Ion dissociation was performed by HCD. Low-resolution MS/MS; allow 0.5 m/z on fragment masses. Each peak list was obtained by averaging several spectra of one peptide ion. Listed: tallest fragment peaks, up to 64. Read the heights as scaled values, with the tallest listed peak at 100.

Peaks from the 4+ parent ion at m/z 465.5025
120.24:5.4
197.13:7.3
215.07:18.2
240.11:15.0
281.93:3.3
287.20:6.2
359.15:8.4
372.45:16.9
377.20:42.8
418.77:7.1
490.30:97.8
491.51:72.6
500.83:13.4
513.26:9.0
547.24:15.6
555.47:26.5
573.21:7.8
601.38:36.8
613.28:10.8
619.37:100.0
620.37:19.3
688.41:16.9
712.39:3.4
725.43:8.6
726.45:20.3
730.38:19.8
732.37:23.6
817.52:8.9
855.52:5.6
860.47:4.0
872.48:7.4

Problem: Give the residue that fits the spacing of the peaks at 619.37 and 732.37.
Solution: gap=113.00; residue=leucine or isoleucine (L/I); residue mass=113.08

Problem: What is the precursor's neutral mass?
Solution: 1857.981 Da, from (m/z − 1.00728) × 4.

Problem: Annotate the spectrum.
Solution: 377.20 -> y3 | 490.30 -> y4 | 619.37 -> y5 | 732.37 -> y6 | 860.47 -> y7 | 372.45 -> b6++ | 359.15 -> y3-H2O | 601.38 -> y5-H2O | 240.11 -> b2-NH3 | 513.26 -> b4-H2O | 613.28 -> b5-NH3 | 725.43 -> b6-H2O | 726.45 -> b6-NH3 | 555.47 -> b9-H2O++ | 620.37 -> y5 M+1

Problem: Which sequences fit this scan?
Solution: QQHHVLQQQLELTTR [99%]